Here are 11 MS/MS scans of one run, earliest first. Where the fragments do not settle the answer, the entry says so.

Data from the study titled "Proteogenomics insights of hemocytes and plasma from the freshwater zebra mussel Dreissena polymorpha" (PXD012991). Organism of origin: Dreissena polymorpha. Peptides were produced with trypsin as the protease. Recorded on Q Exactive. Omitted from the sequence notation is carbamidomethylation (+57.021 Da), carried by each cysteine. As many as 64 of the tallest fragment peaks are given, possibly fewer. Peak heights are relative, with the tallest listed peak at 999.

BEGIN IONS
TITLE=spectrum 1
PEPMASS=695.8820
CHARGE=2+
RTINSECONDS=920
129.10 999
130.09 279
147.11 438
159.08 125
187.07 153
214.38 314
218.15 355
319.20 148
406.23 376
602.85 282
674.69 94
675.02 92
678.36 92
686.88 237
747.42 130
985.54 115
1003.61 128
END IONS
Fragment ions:
147.11: y(1)
218.15: y(2)
319.20: y(3)
406.23: y(4)
747.42: y(7)
1003.61: y(9)
602.85: y(12)^2
187.07: b(2)
985.54: b(10)
129.10: y(1)-H2O
130.09: y(1)-NH3
159.08: a(2)
686.88: precursor-H2O^2
First choice: GEGGSKKDLISTAK (0.99)
Matched intensity: 86%
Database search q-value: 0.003
Taxon: Dreissena polymorpha

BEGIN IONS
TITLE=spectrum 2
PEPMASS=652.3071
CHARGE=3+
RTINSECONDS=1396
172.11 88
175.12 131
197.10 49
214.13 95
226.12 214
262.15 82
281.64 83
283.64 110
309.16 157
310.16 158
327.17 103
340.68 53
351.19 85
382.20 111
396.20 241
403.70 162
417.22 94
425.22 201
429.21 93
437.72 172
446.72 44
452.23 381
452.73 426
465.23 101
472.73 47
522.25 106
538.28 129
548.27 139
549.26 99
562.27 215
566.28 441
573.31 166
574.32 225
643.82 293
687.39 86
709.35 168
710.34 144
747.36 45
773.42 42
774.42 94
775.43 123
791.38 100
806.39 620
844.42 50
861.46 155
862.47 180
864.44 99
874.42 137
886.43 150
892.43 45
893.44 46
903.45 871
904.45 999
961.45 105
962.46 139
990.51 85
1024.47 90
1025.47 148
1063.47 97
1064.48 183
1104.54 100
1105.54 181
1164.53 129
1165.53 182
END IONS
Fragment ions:
175.12: y(1)
262.15: y(2)
425.22: y(3)
562.27: y(4)
281.64: y(4)^2
709.35: y(5)
806.39: y(6)
403.70: y(6)^2
903.45: y(7)
452.23: y(7)^2
1063.47: y(8)
1164.53: y(9)
214.13: b(2)
351.19: b(3)
465.23: b(4)
566.28: b(5)
283.64: b(5)^2
791.38: b(7)
396.20: b(7)^2
892.43: b(8)
446.72: b(8)^2
886.43: y(7)-NH3
197.10: b(2)-NH3
548.27: b(5)-H2O
549.26: b(5)-NH3
874.42: b(8)-H2O
437.72: b(8)-H2O^2
538.28: a(5)
864.44: a(8)
226.12: int PQ
309.16: int TPQ-H2O
327.17: int TPQ
452.73: y(7)^2 13C
893.44: b(8) 13C
904.45: y(7) 13C
1165.53: y(9) 13C
First choice: GRHNTPQTCPPFHYSR (0.99)
Matched intensity: 69%
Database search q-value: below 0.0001
Taxon: Dreissena polymorpha

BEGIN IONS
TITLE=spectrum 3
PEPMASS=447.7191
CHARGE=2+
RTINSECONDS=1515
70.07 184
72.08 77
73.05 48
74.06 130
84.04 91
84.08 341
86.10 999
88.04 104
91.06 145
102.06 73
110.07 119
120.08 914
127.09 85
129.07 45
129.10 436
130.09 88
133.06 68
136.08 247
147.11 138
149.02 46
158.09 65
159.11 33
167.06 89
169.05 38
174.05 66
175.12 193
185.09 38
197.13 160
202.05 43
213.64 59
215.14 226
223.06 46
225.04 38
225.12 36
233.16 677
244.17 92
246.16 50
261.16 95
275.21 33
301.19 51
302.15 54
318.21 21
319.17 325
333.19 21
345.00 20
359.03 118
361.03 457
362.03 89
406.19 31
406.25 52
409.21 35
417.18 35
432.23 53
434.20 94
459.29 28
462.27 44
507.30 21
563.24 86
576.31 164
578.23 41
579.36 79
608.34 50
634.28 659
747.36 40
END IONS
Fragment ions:
175.12: y(1)
319.17: y(3)
434.20: y(4)
563.24: y(5)
634.28: y(6)
747.36: y(7)
261.16: b(2)
158.09: y(1)-NH3
302.15: y(3)-NH3
417.18: y(4)-NH3
233.16: a(2)
84.04: immonium E-H2O
86.10: immonium L/I
88.04: immonium D
102.06: immonium E
120.08: immonium F
First choice: FIAEDGSR (0.99)
Matched intensity: 49%
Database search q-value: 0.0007

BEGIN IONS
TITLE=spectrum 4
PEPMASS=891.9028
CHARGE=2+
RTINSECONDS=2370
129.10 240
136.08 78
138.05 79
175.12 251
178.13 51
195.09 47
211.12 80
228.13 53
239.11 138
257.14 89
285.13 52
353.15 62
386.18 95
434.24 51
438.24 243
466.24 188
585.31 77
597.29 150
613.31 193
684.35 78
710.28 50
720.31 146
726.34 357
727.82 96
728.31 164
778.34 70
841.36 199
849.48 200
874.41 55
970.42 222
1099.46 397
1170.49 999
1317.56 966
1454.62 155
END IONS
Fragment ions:
175.12: y(1)
434.24: y(4)
597.29: y(5)
726.34: y(6)
841.36: y(7)
970.42: y(8)
1099.46: y(9)
1170.49: y(10)
1317.56: y(11)
1454.62: y(12)
727.82: y(12)^2
778.34: y(13)^2
228.13: b(2)
466.24: b(4)
613.31: b(5)
684.35: b(6)
438.24: a(4)
585.31: a(5)
211.12: int TH-CO
239.11: int TH
257.14: int HF-CO
285.13: int HF
386.18: int THF
136.08: immonium Y
First choice: LNTHFAEEDEYASTR (0.99)
Matched intensity: 83%
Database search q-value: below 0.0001
Taxon: Dreissena polymorpha

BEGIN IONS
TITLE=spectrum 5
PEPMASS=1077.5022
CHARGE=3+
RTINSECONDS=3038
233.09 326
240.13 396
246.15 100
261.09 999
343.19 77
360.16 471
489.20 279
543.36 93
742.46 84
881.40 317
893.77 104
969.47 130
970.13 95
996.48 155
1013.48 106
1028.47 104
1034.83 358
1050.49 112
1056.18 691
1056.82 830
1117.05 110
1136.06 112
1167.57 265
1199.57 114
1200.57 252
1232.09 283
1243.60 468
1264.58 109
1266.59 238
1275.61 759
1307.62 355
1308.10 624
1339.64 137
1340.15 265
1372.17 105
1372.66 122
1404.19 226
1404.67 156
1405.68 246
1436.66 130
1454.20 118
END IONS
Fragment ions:
246.15: y(2)
543.36: y(5)
742.46: y(7)
1028.47: y(18)^2
1199.57: y(21)^2
261.09: b(2)
360.16: b(3)
489.20: b(4)
881.40: b(15)^2
1167.57: y(21)-CH4SO^2
233.09: a(2)
First choice: MEVEKSETQLAERDDMM[+15.9949]SSM[+15.9949]QAQLALAR (0.40); alternatively MEVEKSETQLAERDDM[+15.9949]MSSM[+15.9949]QAQLALAR (0.25); alternatively MEVEKSETQLAERDDM[+15.9949]M[+15.9949]SSMQAQLALAR (0.20)
The fragments leave the site open.
Taxon: Dreissena polymorpha

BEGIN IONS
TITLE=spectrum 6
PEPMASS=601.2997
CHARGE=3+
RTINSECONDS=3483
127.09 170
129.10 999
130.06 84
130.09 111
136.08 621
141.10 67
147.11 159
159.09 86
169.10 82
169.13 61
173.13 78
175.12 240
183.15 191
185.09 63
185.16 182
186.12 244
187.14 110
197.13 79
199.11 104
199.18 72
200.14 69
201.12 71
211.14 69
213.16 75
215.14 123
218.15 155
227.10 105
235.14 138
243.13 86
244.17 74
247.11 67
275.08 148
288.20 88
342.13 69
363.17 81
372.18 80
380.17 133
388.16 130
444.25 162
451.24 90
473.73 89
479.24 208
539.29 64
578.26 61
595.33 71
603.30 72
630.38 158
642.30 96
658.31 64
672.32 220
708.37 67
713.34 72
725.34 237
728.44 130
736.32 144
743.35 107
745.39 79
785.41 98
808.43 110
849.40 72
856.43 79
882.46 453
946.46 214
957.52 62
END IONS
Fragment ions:
175.12: y(1)
736.32: y(6)
849.40: y(7)
946.46: y(8)
473.73: y(8)^2
380.17: b(4)
479.24: b(5)
642.30: b(6)
743.35: b(7)
372.18: b(7)^2
856.43: b(8)
672.32: y(6)-CH4SO
785.41: y(7)-CH4SO
882.46: y(8)-CH4SO
725.34: b(7)-H2O
363.17: b(7)-H2O^2
451.24: a(5)
136.08: immonium Y
159.09: immonium W
First choice: HGGQVYTIPLGGM[+15.9949]WNR (0.99)
Matched intensity: 38%
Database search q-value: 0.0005
Taxon: Dreissena polymorpha

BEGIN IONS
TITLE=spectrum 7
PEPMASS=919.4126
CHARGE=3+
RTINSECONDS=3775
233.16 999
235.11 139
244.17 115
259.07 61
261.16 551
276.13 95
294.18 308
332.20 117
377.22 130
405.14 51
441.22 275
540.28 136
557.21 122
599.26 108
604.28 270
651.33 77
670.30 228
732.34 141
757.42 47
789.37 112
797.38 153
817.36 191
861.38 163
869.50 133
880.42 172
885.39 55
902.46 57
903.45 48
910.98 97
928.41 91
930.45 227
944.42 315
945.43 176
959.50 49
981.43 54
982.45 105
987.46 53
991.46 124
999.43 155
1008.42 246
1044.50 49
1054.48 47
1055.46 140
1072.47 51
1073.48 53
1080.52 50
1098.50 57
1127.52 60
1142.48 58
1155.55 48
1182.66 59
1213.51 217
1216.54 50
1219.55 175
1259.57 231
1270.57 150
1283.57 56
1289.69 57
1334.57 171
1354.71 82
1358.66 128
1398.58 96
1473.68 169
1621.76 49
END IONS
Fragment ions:
294.18: y(2)
441.22: y(3)
604.28: y(4)
732.34: y(5)
861.38: y(6)
1008.42: y(7)
1283.57: y(9)
1398.58: y(10)
885.39: y(14)^2
261.16: b(2)
332.20: b(3)
817.36: b(7)
930.45: b(8)
987.46: b(9)
1044.50: b(10)
1259.57: b(12)
1358.66: b(13)
1473.68: b(14)
377.22: y(3)-CH4SO
540.28: y(4)-CH4SO
944.42: y(7)-CH4SO
1219.55: y(9)-CH4SO
1334.57: y(10)-CH4SO
1127.52: b(11)-H2O
233.16: a(2)
789.37: a(7)
902.46: a(8)
276.13: int FQ
405.14: int QM[+15.9949]E
First choice: FLACSTHLGGTNVDFQM[+15.9949]EQYM[+15.9949]FK (0.99)
Matched intensity: 62%
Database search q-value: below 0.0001
Taxon: Dreissena polymorpha

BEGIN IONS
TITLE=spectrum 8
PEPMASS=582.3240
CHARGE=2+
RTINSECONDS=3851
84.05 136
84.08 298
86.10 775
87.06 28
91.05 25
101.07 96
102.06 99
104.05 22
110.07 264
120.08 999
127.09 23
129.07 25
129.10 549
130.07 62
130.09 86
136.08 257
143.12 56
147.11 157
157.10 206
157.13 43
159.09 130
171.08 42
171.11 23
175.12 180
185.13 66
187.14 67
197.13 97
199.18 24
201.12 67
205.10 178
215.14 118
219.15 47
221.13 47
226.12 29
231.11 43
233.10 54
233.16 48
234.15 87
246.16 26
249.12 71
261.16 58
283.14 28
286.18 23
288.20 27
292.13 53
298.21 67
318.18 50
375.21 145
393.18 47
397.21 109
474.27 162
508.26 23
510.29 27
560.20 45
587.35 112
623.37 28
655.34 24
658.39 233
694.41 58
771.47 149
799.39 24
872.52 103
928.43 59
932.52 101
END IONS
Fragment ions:
147.11: y(1)
261.16: y(2)
318.18: y(3)
474.27: y(5)
587.35: y(6)
658.39: y(7)
771.47: y(8)
872.52: y(9)
510.29: y(10)^2
292.13: b(3)
393.18: b(4)
129.10: y(1)-H2O
130.09: y(1)-NH3
157.10: int VG
157.13: int LA-CO
185.13: int LA
187.14: int TL-CO
197.13: int TL-H2O
215.14: int TL
221.13: int FT-CO
231.11: int FT-H2O
249.12: int FT
286.18: int TLA
298.21: int LAI
84.08: immonium K-NH3
86.10: immonium L/I
87.06: immonium N
120.08: immonium F
First choice: SGFTLAIVGGNK (0.99)
Matched intensity: 64%
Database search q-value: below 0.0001
Taxon: Dreissena polymorpha

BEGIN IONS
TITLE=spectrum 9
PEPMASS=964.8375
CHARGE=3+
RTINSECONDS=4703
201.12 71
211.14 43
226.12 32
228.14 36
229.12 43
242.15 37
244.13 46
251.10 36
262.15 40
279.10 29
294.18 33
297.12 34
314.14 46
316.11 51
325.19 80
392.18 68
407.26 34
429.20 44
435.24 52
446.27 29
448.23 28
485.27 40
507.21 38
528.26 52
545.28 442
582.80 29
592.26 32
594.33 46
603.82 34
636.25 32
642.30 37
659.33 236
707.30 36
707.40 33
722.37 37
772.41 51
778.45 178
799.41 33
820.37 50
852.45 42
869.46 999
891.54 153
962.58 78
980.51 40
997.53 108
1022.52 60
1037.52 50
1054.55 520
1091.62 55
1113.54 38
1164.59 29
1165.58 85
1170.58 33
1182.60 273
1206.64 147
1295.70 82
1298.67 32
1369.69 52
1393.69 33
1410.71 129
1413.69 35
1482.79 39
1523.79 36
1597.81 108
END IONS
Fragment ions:
262.15: y(2)
448.23: y(3)
545.28: y(4)
659.33: y(5)
772.41: y(6)
869.46: y(7)
435.24: y(7)^2
997.53: y(8)
1054.55: y(9)
1182.60: y(10)
1295.70: y(11)
1410.71: y(12)
1523.79: y(13)
485.27: b(5)
778.45: b(8)
891.54: b(9)
446.27: b(9)^2
962.58: b(10)
1091.62: b(11)
1206.64: b(12)
603.82: b(12)^2
1369.69: b(13)
1482.79: b(14)
1597.81: b(15)
799.41: b(15)^2
528.26: y(4)-NH3
642.30: y(5)-NH3
852.45: y(7)-NH3
980.51: y(8)-NH3
1037.52: y(9)-NH3
1164.59: y(10)-H2O
1165.58: y(10)-NH3
582.80: y(10)-H2O^2
1393.69: y(12)-NH3
201.12: int ID-CO
211.14: int PI
226.12: int QP
228.14: int IN
229.12: int ID
242.15: int IQ
244.13: int DK
251.10: int DY-CO
279.10: int DY
294.18: int PPV
316.11: int AED
325.19: int PIN
392.18: int DYL
407.26: int PPVL
429.20: int LAED
507.21: int DYLD
First choice: AIDKGPPVLAEDYLDIQGQPINPWSR (0.99)
Matched intensity: 90%
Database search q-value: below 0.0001
Taxon: Dreissena polymorpha

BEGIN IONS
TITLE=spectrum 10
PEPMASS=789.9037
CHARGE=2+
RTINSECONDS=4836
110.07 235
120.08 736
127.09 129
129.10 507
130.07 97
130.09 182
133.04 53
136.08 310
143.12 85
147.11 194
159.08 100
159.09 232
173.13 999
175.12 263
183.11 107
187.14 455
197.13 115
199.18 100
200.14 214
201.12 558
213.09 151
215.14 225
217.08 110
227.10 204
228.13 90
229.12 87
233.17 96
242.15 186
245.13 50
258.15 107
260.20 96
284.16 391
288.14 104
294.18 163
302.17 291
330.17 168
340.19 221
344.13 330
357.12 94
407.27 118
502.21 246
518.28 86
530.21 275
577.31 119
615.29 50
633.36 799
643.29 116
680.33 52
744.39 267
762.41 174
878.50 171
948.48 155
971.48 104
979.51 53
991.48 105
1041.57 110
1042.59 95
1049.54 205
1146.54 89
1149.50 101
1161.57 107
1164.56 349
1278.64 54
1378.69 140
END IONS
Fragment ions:
147.11: y(1)
294.18: y(2)
407.27: y(3)
633.36: y(5)
948.48: y(7)
1049.54: y(8)
1164.56: y(9)
1378.69: y(11)
201.12: b(2)
302.17: b(3)
129.10: y(1)-H2O
130.09: y(1)-NH3
1146.54: y(9)-H2O
183.11: b(2)-H2O
284.16: b(3)-H2O
173.13: a(2)
187.14: int IT-CO
197.13: int IT-H2O
215.14: int IT
217.08: int DT
227.10: int EP
229.12: int LD
288.14: int TW
330.17: int TLD
340.19: int PEL
120.08: immonium F
159.09: immonium W
First choice: SITLDTWEPELFK (0.99)
Matched intensity: 61%
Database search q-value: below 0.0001
Taxon: Dreissena polymorpha

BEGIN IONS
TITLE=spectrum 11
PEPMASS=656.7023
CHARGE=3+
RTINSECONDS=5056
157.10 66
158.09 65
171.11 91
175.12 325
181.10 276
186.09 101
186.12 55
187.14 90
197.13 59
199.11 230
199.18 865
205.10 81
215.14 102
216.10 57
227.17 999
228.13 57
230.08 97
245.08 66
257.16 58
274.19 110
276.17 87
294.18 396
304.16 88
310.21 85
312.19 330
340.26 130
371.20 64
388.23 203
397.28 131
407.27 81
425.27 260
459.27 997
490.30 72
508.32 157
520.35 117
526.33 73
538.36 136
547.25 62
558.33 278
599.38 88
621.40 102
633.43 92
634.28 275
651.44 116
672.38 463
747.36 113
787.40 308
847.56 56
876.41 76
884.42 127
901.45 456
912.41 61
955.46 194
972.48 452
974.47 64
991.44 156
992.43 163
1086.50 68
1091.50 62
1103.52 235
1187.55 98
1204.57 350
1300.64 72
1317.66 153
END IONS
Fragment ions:
175.12: y(1)
274.19: y(2)
388.23: y(3)
459.27: y(4)
558.33: y(5)
672.38: y(6)
787.40: y(7)
901.45: y(8)
972.48: y(9)
1103.52: y(10)
1204.57: y(11)
1317.66: y(12)
227.17: b(2)
340.26: b(3)
538.36: b(5)
651.44: b(6)
158.09: y(1)-NH3
257.16: y(2)-NH3
371.20: y(3)-NH3
884.42: y(8)-NH3
955.46: y(9)-NH3
1086.50: y(10)-NH3
1187.55: y(11)-NH3
1300.64: y(12)-NH3
520.35: b(5)-H2O
633.43: b(6)-H2O
847.56: b(8)-H2O
199.18: a(2)
171.11: int VA
181.10: int PT-H2O
186.09: int AN
187.14: int TI-CO
197.13: int TI-H2O
199.11: int PT
215.14: int TI
230.08: int ND
294.18: int LPT-H2O
312.19: int LPT
425.27: int LLPT
First choice: LLLPTILTMANDNVANVR (0.99)
Matched intensity: 80%
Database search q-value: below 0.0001
Taxon: Dreissena polymorpha
Likely co-fragmented peptide: GMNTLVQMVDELSNEER (3+), giving y(2) 304.16, y(4) 547.25, y(5) 634.28, y(6) 747.36, b(9) 974.47, y(8) 991.44